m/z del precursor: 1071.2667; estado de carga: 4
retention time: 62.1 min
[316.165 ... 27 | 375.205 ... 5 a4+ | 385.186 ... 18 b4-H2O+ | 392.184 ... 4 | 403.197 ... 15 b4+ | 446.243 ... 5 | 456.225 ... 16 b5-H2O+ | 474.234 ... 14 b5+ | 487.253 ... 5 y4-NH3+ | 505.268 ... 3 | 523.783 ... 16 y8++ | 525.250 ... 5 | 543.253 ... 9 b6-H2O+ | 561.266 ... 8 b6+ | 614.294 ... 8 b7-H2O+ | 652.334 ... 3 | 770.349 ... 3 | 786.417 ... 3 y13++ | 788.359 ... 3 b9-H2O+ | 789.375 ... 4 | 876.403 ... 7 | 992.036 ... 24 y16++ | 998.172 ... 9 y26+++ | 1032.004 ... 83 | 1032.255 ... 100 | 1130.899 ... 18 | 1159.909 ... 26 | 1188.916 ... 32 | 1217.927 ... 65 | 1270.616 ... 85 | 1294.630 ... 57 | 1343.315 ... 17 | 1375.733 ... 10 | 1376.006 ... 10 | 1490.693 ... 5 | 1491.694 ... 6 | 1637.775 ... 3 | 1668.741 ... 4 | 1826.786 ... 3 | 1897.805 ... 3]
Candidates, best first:
1. SAPFASASSSAYYGGYSRPYGGDKPWPSLLDKEREESLR, 60%
Neutral mass: 4281.038 Da

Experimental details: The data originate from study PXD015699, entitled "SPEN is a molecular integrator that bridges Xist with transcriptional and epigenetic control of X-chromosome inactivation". Biological source: Mus musculus. The sample: material: nuclear extract; extract: GFP-trap immunoprecipitate. The protease here was trypsin. Tandem mass spectra were obtained on Q Exactive HF-X by means of HCD fragmentation.